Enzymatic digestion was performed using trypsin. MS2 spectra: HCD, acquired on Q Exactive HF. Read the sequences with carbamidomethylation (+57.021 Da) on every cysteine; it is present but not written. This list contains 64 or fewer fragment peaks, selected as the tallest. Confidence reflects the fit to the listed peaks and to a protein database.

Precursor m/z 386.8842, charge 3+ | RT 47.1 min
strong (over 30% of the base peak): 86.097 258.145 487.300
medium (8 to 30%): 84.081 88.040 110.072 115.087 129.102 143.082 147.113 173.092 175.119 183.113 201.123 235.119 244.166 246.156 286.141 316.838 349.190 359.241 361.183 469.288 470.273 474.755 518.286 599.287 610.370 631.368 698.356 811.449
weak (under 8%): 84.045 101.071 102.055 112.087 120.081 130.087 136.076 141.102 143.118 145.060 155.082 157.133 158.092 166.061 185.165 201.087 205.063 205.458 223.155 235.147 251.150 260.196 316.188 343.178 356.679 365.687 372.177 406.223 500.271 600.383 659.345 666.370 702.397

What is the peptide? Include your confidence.
IPHLVTHDAR (confidence 99%)

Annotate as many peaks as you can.
ion	m/z
Imm-L/I	86.10
Imm-D	88.04
Imm-H	110.07
Imm-R-NH3	112.09
y1-NH3	158.09
y1	175.12
y2	246.16
y8+++	316.84
y9+++	349.19
y3	361.18
y7++	406.22
y8++	474.76
y5	599.29
y6	698.36
y7	811.45